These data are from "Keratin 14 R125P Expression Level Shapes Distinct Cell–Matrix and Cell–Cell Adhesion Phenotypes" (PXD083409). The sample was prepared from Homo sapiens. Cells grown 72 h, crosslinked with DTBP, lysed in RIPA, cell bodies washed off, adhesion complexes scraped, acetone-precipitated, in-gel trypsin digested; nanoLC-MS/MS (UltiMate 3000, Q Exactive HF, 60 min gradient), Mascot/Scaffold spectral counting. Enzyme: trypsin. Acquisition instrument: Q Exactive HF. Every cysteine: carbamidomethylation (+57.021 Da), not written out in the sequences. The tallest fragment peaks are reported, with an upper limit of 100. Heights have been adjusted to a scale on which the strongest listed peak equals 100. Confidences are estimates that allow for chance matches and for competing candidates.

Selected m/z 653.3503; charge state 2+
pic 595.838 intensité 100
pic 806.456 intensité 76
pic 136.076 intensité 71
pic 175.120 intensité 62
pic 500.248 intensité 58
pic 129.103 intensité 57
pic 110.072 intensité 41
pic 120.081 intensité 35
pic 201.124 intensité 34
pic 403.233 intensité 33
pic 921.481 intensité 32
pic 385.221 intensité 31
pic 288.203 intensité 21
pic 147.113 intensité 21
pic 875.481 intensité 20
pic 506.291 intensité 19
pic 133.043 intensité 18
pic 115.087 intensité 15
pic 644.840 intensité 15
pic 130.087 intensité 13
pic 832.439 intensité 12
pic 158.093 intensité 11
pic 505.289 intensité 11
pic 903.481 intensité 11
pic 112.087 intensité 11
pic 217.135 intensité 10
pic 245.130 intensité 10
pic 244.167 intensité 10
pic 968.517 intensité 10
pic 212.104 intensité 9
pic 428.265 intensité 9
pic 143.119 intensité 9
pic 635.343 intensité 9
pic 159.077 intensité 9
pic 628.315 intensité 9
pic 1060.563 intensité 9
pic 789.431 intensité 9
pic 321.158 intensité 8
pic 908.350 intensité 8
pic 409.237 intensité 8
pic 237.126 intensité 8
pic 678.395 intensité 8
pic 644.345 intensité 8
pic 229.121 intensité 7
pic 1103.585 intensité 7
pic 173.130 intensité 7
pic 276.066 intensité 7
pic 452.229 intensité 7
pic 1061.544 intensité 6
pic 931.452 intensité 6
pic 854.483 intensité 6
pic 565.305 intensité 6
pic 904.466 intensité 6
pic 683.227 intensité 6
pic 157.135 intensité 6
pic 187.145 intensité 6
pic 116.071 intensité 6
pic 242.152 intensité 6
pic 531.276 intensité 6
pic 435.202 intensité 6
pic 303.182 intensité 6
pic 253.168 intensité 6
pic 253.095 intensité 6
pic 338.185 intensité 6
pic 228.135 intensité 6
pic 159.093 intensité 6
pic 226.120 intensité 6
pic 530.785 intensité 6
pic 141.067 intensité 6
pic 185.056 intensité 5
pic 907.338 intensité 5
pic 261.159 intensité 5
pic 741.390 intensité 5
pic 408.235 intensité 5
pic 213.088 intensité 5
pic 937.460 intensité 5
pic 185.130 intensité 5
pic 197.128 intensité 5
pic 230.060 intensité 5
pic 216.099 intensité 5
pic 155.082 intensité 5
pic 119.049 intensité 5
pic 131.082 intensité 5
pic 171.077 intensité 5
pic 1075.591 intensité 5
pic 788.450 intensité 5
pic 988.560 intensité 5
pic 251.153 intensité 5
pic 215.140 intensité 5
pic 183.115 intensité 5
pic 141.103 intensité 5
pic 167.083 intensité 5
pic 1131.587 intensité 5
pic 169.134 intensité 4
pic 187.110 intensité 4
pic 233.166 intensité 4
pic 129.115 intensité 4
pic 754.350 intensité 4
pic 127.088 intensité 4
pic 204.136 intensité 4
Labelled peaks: {"y1 +R": 175.120, "y2 +Y": 338.185, "y3 +N": 452.229, "y4 +L": 565.305, "y5 +L": 678.395, "y6 +Q": 806.456, "y7 +N[+0.9840]": 921.481, "y9(2+) +LR": 595.838, "b2 +DL": 229.121, "b3 +R": 385.221, "b4 +N[+0.9840]": 500.248, "b5 +Q": 628.315, "b6 +L": 741.390, "b7 +L": 854.483, "b8 +N": 968.517, "b9 +Y": 1131.587, "y1-NH3": 158.093, "y2-NH3": 321.158, "y3-NH3": 435.202, "y6-NH3": 789.431, "y7-NH3": 904.466, "y8-NH3": 1060.563, "y8-NH3(2+)": 530.785, "a2": 201.124, "a9": 1103.585, "prec-H2O(2+)": 644.345, "prec-NH3(2+)": 644.840, "int(LN)": 228.135, "int(QL)": 242.152, "imm(R-NH3)": 112.087, "imm(R)": 129.115, "imm(Y)": 136.076}
Best hit: DLRN[+0.9840]QLLNYR
Est. probability: 0.99
Theoretical neutral mass: 1304.6837 Da | Error: +1.8 ppm | Intensity explained: 49% | Bonds covered: 9 of 9 | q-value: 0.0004 | Source protein: Laminin subunit alpha-3 (LAMA3, Q16787) | Taxon: Homo sapiens